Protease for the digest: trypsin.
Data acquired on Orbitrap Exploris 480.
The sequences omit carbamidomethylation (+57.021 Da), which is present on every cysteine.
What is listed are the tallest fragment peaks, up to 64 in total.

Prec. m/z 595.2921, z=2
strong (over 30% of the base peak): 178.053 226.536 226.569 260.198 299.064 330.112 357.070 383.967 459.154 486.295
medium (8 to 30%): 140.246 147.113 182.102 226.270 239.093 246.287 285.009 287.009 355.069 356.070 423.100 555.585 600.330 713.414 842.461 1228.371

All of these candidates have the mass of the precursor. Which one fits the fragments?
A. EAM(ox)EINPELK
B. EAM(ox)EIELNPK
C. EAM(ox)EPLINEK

Option: A; peptide: EAM(ox)EINPELK.

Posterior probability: 0.99
Fragment matches:
- y1, 147.113
- y2, 260.198
- b3-H2O, 330.112
- b4-H2O, 459.154
- y4, 486.295
- y5, 600.330
- y6, 713.414
- y7, 842.461